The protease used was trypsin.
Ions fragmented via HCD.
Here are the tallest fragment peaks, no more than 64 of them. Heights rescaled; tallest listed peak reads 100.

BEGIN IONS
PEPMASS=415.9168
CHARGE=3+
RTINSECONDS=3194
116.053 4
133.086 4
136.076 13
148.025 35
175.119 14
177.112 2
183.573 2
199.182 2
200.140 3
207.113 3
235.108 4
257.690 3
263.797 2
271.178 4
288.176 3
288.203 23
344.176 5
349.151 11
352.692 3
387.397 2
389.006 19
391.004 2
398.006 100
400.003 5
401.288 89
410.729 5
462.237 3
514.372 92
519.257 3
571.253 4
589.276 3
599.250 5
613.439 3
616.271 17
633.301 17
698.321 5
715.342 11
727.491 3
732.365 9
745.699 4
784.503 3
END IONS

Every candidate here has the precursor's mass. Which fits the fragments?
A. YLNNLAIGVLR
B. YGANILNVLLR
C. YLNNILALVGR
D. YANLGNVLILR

It's D: YANLGNVLILR.

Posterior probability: 0.99
Assignments:
y4: 514.372
y3: 401.288
y2: 288.203
b6-NH3: 616.271
b6: 633.301
y1: 175.119
imm Y: 136.076
b7-NH3: 715.342
b3: 349.151
b7: 732.365
b2: 235.108
y2-NH3: 271.178
b5: 519.257
a2: 207.113
y6: 727.491
y5: 613.439
b4: 462.237
y7: 784.503
y4++: 257.690